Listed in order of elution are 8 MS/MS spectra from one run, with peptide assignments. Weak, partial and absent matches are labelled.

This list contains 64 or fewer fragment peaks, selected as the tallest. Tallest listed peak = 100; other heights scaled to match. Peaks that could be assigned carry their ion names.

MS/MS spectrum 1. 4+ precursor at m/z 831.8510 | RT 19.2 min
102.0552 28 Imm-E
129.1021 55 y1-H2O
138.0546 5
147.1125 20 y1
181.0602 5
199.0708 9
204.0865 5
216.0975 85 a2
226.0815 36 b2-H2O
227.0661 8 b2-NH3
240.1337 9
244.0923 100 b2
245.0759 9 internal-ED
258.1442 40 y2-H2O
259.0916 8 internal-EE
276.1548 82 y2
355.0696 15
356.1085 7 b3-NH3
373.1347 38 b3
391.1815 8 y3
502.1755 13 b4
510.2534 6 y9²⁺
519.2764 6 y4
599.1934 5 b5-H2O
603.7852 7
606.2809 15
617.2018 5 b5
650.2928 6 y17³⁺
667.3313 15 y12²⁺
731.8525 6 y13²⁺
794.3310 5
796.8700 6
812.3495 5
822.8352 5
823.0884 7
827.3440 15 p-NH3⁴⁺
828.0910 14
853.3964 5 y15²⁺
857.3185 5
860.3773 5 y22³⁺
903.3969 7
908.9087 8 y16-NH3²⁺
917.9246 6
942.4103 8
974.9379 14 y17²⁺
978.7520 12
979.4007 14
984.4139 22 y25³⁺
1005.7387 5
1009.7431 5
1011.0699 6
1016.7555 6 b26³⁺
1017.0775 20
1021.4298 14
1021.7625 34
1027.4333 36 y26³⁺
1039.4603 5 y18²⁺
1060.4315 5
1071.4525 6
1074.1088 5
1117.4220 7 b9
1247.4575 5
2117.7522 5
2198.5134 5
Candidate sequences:
1. NEEEDQKEDEEDQNEEKGEAGKEDKDEK at M+1 90%
Calculated mass: 3322.3717 Da; Bonds covered: 16 of 27; Source protein: High mobility group nucleosome-binding domain-containing protein 5 (HMGN5, P82970)

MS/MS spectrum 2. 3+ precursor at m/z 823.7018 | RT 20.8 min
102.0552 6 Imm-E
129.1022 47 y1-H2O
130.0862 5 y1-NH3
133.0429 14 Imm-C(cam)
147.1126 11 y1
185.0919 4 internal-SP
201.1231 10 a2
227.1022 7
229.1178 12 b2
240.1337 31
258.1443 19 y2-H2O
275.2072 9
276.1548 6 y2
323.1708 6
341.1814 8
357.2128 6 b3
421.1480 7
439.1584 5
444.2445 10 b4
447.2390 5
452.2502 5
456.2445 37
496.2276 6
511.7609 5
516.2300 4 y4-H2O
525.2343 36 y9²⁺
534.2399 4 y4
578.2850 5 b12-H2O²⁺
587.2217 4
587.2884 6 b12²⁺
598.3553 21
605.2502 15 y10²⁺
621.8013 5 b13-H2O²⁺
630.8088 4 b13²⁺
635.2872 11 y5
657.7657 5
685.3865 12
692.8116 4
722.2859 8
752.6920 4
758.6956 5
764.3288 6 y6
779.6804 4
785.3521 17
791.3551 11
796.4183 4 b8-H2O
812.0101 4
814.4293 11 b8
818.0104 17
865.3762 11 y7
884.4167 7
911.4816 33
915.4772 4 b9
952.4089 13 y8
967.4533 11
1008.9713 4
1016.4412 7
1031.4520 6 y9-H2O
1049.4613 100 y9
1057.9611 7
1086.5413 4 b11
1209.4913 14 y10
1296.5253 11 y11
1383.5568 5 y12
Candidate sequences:
1. VEKSPTTATGNSSC(+57.02)PSTETEEEK 99%
Calculated mass: 2468.0861 Da; Bonds covered: 16 of 22; Source protein: Zinc finger protein 385D (ZNF385D, Q9H6B1)

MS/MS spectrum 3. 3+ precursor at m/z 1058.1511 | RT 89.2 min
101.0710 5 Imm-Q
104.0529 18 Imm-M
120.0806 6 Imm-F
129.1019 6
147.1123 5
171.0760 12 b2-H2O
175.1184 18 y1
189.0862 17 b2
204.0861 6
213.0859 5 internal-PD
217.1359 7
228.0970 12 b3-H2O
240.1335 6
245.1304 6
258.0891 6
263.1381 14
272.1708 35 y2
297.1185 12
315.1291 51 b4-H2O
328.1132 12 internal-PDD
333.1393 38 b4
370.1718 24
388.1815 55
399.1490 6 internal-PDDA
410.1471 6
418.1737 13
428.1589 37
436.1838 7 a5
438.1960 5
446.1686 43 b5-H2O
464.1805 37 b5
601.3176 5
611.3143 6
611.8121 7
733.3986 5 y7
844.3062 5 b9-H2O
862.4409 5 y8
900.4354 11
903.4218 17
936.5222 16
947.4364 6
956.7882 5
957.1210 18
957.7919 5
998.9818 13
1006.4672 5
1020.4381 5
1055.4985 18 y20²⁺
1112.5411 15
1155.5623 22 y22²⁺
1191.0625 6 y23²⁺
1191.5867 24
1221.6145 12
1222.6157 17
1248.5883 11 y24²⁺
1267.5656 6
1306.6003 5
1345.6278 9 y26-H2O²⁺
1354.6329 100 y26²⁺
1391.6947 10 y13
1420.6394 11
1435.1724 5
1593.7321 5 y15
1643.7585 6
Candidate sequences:
1. TSGSMPDDASLNSTTLSDASQDKEGSFAVPR at M+1 90%
Calculated mass: 3170.4310 Da; Bonds covered: 13 of 30; Source protein: Rho GTPase-activating protein 28 (ARHGAP28, Q9P2N2)

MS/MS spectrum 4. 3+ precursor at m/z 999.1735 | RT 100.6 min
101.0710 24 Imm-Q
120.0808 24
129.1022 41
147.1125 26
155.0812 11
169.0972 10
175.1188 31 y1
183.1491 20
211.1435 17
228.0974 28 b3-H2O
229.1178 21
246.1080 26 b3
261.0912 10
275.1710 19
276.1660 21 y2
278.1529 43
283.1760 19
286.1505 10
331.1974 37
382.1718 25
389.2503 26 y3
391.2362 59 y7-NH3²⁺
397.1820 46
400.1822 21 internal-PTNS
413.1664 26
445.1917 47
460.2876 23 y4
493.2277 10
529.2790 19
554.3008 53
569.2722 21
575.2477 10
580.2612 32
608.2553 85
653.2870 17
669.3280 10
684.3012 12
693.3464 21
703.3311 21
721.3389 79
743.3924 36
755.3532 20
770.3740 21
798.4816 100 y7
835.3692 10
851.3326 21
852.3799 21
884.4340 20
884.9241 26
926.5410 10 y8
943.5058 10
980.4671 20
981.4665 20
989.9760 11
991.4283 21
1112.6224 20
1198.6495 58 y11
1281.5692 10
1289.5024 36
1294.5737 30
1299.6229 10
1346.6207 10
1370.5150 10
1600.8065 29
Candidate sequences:
1. STGIPN(+0.98)GPTADSSLPTNSVSGQQPQLALTR 60%
2. STGIPNGPTADSSLPTNSVSGQQPQLALTR at M+1 20%
3. STGIPNGPTADSSLPTN(+0.98)SVSGQQPQLALTR 5%
Source protein: Lysine-specific demethylase 6A (KDM6A, O15550)

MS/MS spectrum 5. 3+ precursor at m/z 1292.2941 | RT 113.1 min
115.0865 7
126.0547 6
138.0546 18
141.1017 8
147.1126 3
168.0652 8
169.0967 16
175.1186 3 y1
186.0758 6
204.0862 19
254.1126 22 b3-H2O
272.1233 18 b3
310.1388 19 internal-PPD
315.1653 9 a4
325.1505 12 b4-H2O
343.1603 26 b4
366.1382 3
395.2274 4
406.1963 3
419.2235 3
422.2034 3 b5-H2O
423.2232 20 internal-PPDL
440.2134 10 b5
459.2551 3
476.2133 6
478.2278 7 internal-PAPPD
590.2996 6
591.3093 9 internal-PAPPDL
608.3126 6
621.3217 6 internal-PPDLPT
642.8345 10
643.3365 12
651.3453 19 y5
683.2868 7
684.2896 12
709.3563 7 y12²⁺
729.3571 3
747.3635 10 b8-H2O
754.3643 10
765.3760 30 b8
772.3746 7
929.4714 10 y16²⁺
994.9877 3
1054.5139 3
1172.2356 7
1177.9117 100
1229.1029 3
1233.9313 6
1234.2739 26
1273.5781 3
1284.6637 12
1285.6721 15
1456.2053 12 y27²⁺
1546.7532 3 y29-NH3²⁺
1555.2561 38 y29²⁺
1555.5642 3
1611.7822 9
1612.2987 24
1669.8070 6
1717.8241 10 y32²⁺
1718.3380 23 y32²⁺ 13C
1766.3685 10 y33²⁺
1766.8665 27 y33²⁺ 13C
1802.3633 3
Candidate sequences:
1. SSPAPPDLPTPGSAAGVQQEEPETIPERTPADLEFSR at M+1 85%
Calculated mass: 3872.8705 Da; Bonds covered: 9 of 36; Source protein: Zinc finger and SCAN domain-containing protein 18 (ZSCAN18, Q8TBC5)

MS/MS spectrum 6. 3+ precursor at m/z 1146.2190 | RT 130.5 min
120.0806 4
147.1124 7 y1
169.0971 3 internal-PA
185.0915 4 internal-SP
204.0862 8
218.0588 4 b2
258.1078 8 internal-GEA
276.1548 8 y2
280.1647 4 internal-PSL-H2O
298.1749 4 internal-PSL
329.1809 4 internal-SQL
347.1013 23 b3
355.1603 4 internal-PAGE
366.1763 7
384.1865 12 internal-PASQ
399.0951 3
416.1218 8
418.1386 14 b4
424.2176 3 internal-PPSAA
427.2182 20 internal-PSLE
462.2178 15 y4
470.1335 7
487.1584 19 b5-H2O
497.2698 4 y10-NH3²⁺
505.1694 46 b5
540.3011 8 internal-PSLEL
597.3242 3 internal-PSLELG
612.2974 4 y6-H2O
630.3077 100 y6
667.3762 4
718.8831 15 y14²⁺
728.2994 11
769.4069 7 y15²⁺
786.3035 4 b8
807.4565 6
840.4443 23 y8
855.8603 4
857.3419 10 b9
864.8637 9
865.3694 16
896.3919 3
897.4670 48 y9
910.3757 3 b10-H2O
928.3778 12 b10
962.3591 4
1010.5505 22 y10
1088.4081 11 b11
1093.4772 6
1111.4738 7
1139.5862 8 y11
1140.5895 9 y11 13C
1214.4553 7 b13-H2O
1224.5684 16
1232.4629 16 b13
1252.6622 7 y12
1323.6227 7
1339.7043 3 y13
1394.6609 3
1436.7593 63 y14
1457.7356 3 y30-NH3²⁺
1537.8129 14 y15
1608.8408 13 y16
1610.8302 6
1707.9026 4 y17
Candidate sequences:
1. C(+57.02)GEASPPSAAC(+57.02)GSPASQLVATPSLELGPIPAGEEK at M+1 90%
Calculated mass: 3434.6334 Da; Bonds covered: 23 of 34; Source protein: Microtubule-associated protein 1S (MAP1S, Q66K74)

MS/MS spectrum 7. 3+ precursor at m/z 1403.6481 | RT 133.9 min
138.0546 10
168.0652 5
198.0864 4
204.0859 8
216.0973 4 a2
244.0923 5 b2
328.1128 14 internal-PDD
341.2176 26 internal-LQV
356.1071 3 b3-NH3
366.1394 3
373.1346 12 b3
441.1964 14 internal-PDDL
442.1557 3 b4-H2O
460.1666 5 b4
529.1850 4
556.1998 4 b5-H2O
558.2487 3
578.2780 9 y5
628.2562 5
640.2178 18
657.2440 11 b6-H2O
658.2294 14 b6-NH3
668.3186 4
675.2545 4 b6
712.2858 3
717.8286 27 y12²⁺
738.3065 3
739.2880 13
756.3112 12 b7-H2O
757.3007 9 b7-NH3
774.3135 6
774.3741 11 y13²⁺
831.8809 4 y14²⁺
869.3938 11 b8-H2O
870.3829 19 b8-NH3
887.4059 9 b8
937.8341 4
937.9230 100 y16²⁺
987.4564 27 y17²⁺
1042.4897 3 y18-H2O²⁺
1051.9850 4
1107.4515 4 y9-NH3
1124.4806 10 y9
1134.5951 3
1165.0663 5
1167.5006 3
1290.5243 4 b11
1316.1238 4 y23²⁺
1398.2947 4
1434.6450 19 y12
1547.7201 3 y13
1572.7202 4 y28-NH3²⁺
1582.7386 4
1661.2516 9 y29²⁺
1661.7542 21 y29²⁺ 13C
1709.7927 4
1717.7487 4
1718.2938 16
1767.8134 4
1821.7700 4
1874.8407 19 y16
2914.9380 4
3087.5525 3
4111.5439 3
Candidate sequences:
1. QDESNTVIC(+57.02)QDSTVTSDLLQVPDDLPNVC(+57.02)EEKNETSK at M+1 45%
2. QDESNTVIC(+57.02)QDSTVTSDLLQ(+0.98)VPDDLPNVC(+57.02)EEKNETSK 40%
Source protein: Telomere-associated protein RIF1 (RIF1, Q5UIP0)

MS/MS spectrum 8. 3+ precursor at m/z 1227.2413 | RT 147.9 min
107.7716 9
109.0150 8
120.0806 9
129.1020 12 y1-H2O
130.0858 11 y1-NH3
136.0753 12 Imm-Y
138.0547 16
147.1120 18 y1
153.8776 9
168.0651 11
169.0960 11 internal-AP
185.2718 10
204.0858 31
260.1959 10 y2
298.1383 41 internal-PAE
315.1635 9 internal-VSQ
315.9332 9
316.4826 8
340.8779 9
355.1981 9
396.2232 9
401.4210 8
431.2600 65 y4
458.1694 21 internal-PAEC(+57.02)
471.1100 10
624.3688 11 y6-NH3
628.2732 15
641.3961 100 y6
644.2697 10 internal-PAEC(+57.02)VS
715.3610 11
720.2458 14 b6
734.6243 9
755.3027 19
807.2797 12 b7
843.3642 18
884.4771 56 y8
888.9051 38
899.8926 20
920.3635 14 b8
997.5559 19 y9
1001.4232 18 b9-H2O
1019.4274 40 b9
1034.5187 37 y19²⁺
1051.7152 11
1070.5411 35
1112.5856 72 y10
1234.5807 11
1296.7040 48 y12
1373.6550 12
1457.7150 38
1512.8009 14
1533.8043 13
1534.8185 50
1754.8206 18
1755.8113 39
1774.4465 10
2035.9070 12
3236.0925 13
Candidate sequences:
1. AEC(+57.02)TEESIVEQTYAPAEC(+57.02)VSQAIDINEPIGNLK at M+1 80%

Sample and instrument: Origin (species): Homo sapiens. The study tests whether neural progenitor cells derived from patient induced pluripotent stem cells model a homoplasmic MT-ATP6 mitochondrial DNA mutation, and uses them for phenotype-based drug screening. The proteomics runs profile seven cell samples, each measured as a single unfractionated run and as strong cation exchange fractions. Recorded for this sample: method: strong cation exchange fractionation; extract: strong cation exchange peptide fraction; fraction: SCX fraction 3. Digest: trypsin. MS/MS fragmentation: HCD.